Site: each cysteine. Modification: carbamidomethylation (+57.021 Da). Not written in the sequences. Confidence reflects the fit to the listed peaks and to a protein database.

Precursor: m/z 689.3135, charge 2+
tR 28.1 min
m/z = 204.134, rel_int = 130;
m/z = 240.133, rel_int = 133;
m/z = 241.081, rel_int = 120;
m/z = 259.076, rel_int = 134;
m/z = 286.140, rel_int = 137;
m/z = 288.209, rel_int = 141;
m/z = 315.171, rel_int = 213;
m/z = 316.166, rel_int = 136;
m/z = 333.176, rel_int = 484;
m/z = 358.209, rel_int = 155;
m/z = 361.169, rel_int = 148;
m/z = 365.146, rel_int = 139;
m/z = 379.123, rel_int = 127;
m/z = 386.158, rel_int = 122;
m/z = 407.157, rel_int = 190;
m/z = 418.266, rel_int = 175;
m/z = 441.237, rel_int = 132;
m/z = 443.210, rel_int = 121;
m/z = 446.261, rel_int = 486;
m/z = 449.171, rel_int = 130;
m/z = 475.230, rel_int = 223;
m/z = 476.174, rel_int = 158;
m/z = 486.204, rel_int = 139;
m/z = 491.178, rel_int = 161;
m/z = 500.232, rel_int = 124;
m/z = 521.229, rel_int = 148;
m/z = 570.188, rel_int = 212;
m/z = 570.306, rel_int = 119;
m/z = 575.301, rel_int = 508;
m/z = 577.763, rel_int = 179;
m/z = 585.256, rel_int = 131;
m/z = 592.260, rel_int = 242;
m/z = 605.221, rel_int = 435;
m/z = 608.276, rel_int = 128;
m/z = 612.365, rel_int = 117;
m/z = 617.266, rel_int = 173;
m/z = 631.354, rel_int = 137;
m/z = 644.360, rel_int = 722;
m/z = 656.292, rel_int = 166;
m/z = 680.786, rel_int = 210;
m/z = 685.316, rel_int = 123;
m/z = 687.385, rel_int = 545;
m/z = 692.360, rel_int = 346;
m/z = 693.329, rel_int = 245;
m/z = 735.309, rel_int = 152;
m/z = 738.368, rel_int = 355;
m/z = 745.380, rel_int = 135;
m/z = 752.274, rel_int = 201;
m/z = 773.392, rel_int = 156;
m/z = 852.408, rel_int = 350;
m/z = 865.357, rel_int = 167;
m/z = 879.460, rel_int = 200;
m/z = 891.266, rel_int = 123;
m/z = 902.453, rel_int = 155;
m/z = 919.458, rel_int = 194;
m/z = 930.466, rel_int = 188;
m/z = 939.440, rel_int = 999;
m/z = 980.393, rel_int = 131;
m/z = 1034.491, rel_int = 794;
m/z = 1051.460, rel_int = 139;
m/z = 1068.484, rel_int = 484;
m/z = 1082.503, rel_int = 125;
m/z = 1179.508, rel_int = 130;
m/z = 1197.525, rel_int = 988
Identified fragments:
644.360: y_6
605.221: b_5
418.266: y_4
476.174: b_4
773.392: y_7
902.453: y_8
204.134: y_2
443.210: y_8-NH3++
Matches:
1. (ac)-SAQM(ox)EEPETLGK (0.90)
Mods: acetylation on the N-terminus and oxidation on M4
Chemical formula: C56H92N14O24S
Precursor mass error: -0.4 ppm
Cleavages seen: 5 of 11
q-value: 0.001
Measured neutral mass: 1376.612 Da
Residues the ladder does not order: S1-M4, P7-E8, T9-L10, G11-K12

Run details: The sample was prepared from Arabidopsis thaliana. Conditions of this sample: extract: IgG bead affinity purification, in-gel tryptic digest. The protease used was trypsin. What were the spectra measured on? maXis.